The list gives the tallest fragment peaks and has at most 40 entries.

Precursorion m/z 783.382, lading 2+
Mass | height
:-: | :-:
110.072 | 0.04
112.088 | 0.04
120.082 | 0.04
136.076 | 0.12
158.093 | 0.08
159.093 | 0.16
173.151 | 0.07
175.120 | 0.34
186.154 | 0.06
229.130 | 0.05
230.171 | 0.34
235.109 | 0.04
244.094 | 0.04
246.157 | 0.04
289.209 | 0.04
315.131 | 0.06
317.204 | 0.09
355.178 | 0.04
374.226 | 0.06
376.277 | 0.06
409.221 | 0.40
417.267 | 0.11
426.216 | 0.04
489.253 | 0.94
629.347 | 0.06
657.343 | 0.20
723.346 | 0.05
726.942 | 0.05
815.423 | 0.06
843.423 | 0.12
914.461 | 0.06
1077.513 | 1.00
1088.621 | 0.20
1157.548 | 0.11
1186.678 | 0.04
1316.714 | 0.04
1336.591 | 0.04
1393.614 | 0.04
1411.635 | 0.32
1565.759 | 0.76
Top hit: [TMT6plex]-SGDPAWAQDYAR
Probability: 99%
Modifications: a TMT 6/10/11-plex tag on the N-terminus
Theoretical neutral mass: 1564.7473 Da
Intensity explained: 83%
Bonds covered: 9 of 11
Residues the ladder does not order: P4-A5, Q8-D9
Explained peaks:
y9	1077.513
b3	489.253
p	1565.759
y3	409.221
y1	175.120
whole tag	230.171
b5	657.343
Imm-W	159.093
b6	843.423
Imm-Y	136.076
b9	1157.548
b1	317.204
y1-NH3	158.093
internal AQD	315.131
a5	629.347
a6	815.423
b7	914.461
b2	374.226
y6	723.346
y2-NH3	229.130
a1	289.209
Imm-R-NH3	112.088
internal PAWA	426.216
internal PAW	355.178
internal YA	235.109
y2	246.157
internal QD	244.094

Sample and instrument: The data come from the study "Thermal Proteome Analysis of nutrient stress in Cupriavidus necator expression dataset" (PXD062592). Source species: Cupriavidus necator H16. Experimental condition: strain: H16; material: cells. The protease used was trypsin. The mass spectrometer used for acquisition was Q Exactive. Peaks come from MaxQuant's processed lists, in which most multiply charged fragments are given as 1+.